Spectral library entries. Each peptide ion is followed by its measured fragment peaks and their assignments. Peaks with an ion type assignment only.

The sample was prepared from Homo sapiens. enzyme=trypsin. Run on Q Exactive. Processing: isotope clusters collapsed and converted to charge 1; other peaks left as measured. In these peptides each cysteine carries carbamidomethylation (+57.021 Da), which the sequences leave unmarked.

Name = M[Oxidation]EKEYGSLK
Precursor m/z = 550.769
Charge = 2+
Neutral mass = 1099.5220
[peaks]
	84.045[10] [imm. E-18]
	84.081[57] [imm. K-17]
	86.097[42] [imm. L/I]
	102.055[14] [imm. E]
	129.102[76] [y1-18]
	130.086[41] [y1-17]
	136.076[5] [imm. Y]
	147.113[66] [y1]
	213.088[4] [b2-64]
	249.090[15] [a2]
	260.197[9] [y2]
	277.085[10] [b2]
	404.250[4] [y4]
	405.180[3] [b3]
	412.730[9] [y7^2]
	541.762[10] [prec-18^2]
	567.314[8] [y5]
	678.347[4] [y6-18]
	696.351[18] [y6]
	824.446[9] [y7]
	1100.532[100] [prec]
How sure: confident

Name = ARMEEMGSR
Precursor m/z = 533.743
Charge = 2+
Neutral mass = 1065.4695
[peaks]
	102.055[3] [imm. E]
	104.053[1] [imm. M]
	112.087[4] [imm. R-17]
	158.092[4] [y1-17]
	175.119[7] [y1]
	211.119[8] [b2-17]
	302.146[1] [y3-17]
	450.212[1] [y4]
	524.740[3] [prec-18^2]
	617.272[3] [b5]
	708.302[1] [y6]
	839.339[5] [y7]
	1066.477[100] [prec]
How sure: confident

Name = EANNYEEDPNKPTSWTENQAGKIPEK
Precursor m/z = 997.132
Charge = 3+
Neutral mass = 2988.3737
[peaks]
	212.103[4] [int(PN)]
	227.101[14] [int(PE)]
	229.093[9] [int(NN)]
	243.144[2] [int(NK)]
	257.160[2] [int(AGK)]
	258.143[5] [y2-18]
	276.155[9] [y2]
	297.119[10] [b3-18]
	315.127[5] [b3]
	340.198[13] [int(PNK)]
	355.197[4] [y3-18]
	373.208[100] [y3]
	411.161[10] [b4-18]
	412.144[9] [b4-17]
	429.172[13] [b4]
	473.198[2] [int(TENQ)]
	486.291[10] [y4]
	564.244[2] [a5]
	574.227[17] [b5-18]
	575.211[4] [b5-17]
	592.235[5] [b5]
	671.406[10] [y6]
	704.248[4] [b6-17]
	742.445[11] [y7]
	907.480[3] [y16^2]
	965.350[3] [b8]
	984.543[4] [y9]
	991.457[3] [prec-17^3]
	1126.537[3] [y20-17^2]
	1214.633[11] [y11]
	1685.850[21] [y15]
	2007.993[8] [y18-17]
	2025.032[72] [y18]
	2140.067[10] [y19]
	2380.137[6] [y21-18]
	2398.154[29] [y21]
How sure: confident